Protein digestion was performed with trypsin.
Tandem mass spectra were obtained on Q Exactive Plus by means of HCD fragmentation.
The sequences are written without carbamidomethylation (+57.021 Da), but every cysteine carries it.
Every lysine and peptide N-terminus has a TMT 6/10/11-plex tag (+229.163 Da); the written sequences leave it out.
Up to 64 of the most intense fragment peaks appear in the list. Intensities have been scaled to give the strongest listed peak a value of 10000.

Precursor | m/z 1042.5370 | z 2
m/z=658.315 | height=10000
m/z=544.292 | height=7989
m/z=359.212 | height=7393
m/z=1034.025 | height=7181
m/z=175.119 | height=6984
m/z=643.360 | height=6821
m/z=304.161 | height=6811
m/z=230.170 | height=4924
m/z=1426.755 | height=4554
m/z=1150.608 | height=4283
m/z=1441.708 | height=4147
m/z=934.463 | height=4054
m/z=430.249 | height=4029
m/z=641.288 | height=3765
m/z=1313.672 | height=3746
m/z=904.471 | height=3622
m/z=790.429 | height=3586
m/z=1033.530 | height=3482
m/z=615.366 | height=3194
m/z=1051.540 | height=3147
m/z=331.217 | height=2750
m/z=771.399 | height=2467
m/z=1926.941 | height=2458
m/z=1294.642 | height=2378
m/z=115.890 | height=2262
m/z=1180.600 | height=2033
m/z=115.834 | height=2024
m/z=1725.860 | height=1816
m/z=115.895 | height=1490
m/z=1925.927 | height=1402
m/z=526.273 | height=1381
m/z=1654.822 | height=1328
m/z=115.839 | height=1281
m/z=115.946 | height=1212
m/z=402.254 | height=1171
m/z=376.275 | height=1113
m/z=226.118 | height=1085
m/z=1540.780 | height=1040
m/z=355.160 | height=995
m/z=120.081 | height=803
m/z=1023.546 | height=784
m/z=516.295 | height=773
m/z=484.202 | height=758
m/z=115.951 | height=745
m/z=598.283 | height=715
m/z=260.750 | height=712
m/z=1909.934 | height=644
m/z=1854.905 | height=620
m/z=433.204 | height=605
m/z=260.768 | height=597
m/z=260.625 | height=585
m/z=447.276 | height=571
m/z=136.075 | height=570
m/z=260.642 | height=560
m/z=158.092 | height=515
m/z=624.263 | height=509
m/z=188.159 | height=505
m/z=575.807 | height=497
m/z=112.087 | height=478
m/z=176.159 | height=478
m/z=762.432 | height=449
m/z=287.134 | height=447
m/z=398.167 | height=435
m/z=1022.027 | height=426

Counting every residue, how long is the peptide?
Peptide length = 15 residues.

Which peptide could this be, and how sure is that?
EANVFNFVYLPQEER
Conf.: 0.99

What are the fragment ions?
{"immonium R-NH3": 112.087, "immonium F": 120.081, "immonium Y": 136.075, "y1-NH3": 158.092, "y1": 175.119, "int PQ": 226.118, "intact tag": 230.170, "y2-NH3": 287.134, "y2": 304.161, "a1": 331.217, "int PQE": 355.160, "b1": 359.212, "a2": 402.254, "b2": 430.249, "y3": 433.204, "int PQEE": 484.202, "a3": 516.295, "b3": 544.292, "a4": 615.366, "y5-NH3": 641.288, "b4": 643.360, "y5": 658.315, "a5": 762.432, "y6": 771.399, "b5": 790.429, "b6": 904.471, "y7": 934.463, "a7": 1023.546, "y8": 1033.530, "precursor-NH3++": 1034.025, "b7": 1051.540, "b8": 1150.608, "y9": 1180.600, "y10": 1294.642, "b9": 1313.672, "b10": 1426.755, "y11": 1441.708, "y12": 1540.780, "y13": 1654.822, "y14": 1725.860}

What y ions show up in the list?
y1, y2, y3, y5, y6, y7, y8, y9, y10, y11, y12, y13 and y14.